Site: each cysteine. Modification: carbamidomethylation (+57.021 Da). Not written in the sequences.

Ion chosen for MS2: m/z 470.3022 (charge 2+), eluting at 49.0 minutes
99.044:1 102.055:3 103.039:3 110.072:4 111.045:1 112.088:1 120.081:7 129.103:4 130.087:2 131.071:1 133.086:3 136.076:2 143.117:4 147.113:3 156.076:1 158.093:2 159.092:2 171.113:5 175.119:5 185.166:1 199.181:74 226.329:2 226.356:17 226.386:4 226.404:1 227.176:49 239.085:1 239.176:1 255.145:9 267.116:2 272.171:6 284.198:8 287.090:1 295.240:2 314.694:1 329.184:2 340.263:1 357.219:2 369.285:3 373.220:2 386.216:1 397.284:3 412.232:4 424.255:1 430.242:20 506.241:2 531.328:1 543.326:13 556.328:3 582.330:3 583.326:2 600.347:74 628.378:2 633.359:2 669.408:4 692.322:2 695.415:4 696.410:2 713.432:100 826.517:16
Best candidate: ILLGLGTPR
Confidence: almost certain
Formula: C43H78N12O11 | Theoretical neutral mass: 938.5913 Da | Precursor error: -1.5 ppm | Bonds covered: 8 of 8 | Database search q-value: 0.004 | Protein: Tuberin (TSC2, P49815) | Protein positions: 17-25 | Protein's organism: Homo sapiens | Residues the ladder does not order: none
Peak annotations:
m/z 112.088: imm(R-NH3)
m/z 143.117: LG-CO internal
m/z 158.093: y1-NH3
m/z 171.113: LG internal
m/z 175.119: y1
m/z 199.181: a2
m/z 227.176: b2
m/z 255.145: y2-NH3
m/z 272.171: y2
m/z 284.198: LLG internal
m/z 329.184: GLGT internal
m/z 340.263: b3
m/z 357.219: y7(2+)
m/z 369.285: a4
m/z 373.220: y3
m/z 397.284: b4
m/z 412.232: y4-H2O
m/z 430.242: y4
m/z 543.326: y5
m/z 583.326: y6-NH3
m/z 600.347: y6
m/z 695.415: y7-H2O
m/z 696.410: y7-NH3
m/z 713.432: y7
m/z 826.517: y8

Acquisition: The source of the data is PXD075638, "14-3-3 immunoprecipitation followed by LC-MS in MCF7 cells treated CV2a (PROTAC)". The biological material was derived from Homo sapiens. Experimental condition: strain: MCF7; material: cells; extract: pan-14-3-3 immunoprecipitation. Protease for the digest: trypsin. Tandem mass spectra were obtained on Orbitrap Exploris 480 by means of HCD fragmentation.